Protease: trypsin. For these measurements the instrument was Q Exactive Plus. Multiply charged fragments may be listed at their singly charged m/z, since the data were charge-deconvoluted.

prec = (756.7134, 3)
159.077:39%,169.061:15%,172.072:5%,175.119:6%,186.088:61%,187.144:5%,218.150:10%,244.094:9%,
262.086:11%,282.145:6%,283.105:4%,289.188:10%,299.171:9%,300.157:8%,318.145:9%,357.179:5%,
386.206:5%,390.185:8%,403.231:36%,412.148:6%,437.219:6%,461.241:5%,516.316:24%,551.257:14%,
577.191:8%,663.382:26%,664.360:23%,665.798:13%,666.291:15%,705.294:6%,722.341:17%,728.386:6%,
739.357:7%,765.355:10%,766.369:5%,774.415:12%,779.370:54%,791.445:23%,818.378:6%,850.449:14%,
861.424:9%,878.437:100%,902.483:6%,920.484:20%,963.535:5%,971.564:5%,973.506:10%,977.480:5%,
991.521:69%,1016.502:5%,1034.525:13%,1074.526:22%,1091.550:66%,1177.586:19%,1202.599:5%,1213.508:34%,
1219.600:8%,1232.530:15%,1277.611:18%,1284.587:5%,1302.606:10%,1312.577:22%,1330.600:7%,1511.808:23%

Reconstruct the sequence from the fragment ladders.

The precursor ion (m/z 756.7134, charge 3+) has a neutral mass of 2267.118 Da.

y series, C-terminal end first, starting from the mass of water plus a proton (19.018):
y2 218.150: +199.132 = a gap, perhaps A + K
y3 289.188: +71.038 = A
y4 403.231: +114.043 = N
y5 516.316: +113.085 = L/I
y6 663.382: +147.066 = F
y7 791.445: +128.063 = Q
y8 920.484: +129.039 = E
y9 1034.525: +114.041 = N
y10 1091.550: +57.025 = G
y11 1277.611: +186.061 = E(+57.02)
Delta mass, final y ion to intact peptide (MH+): 990.51 = an unassigned stretch

b series from the N-terminal end, starting value H+ (1.007):
b(n) 300.157: +299.150 = a gap, perhaps L/I + W
b(n) 437.219: +137.062 = H
b(n) 551.257: +114.038 = N
b(n) 779.370: +228.113 = a gap, perhaps D + L/I, or E + V, or M + P
b(n) 878.437: +99.067 = V
b(n) 991.521: +113.084 = L/I
b(n) 1177.586: +186.065 = E(+57.02)

These steps get as far as [299.150]HN[228.113]VLE[+57.0215]GNEQFLNA[199.132], leaving the gaps open. L stands for leucine or isoleucine, which have the same mass.

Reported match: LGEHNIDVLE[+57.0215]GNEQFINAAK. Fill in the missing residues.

299.150: LGE, 299.148 by calculation
228.113: ID, 228.111 by calculation
199.132: AK, 199.132 by calculation
Total: 2267.118 Da calculated, 2267.118 Da from the precursor.

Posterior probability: 90%
What each peak is:
y2 218.150
y3 289.188
y4 403.231
y5 516.316
y6 663.382
y7 791.445
y8 920.484
y9 1034.525
y10 1091.550
y11 1277.611
b3 300.157
b4 437.219
b5 551.257
b7 779.370
b7 2+ 390.185
b8 878.437
b9 991.521
b10 1177.586
b13 2+ 739.357
y4-NH3 386.206
y7-NH3 774.415
y8-H2O 902.483
y10-NH3 1074.526
b3-H2O 282.145
b9-H2O 973.506
internal-GN 172.072
internal-NA 186.088
internal-E[+57.0215]G 244.094
internal-INA 299.171
internal-LE[+57.0215]G 357.179